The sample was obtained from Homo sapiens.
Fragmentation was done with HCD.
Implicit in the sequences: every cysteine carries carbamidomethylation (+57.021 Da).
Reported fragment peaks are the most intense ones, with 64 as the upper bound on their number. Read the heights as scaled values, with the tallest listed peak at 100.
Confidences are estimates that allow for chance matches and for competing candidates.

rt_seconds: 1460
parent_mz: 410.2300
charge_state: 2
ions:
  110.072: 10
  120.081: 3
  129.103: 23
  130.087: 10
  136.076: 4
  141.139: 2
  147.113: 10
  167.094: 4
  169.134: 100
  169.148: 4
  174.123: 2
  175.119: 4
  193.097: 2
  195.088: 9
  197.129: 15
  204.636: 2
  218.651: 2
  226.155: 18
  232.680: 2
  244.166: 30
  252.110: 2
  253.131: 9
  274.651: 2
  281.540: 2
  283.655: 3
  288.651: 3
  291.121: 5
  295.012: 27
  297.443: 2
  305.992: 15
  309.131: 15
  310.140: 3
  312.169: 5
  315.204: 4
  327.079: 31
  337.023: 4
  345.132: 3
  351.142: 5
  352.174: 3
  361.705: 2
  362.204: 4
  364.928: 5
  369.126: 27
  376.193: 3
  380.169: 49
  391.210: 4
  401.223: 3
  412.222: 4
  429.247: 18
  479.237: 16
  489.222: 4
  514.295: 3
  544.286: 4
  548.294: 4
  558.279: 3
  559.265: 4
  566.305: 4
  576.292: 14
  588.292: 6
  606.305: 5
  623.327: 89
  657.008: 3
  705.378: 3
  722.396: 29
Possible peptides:
#1 PVGHNAPK 0.99
PTMs: none | Elemental formula: C36H58N12O10 | Error: +6.8 ppm | Protein's organism: Homo sapiens | Neutral mass: 818.445 Da | Residues whose order the peaks leave open: none
Matched peaks:
* 110.072 = imm. H
* 129.103 = y1-18
* 130.087 = y1-17
* 147.113 = y1
* 167.094 = internal-GH-28
* 169.134 = a2
* 195.088 = internal-GH
* 197.129 = b2
* 226.155 = a3
* 244.166 = y2
* 252.110 = internal-HN
* 253.131 = b5^2
* 283.655 = y5^2
* 288.651 = b6^2
* 309.131 = internal-GHN
* 312.169 = y6^2
* 315.204 = y3
* 361.705 = y7^2
* 380.169 = internal-GHNA
* 391.210 = b4
* 401.223 = p-18^2
* 412.222 = y4-17
* 429.247 = y4
* 548.294 = a6
* 558.279 = b6-18
* 559.265 = b6-17
* 566.305 = y5
* 576.292 = b6
* 606.305 = y6-17
* 623.327 = y6
* 722.396 = y7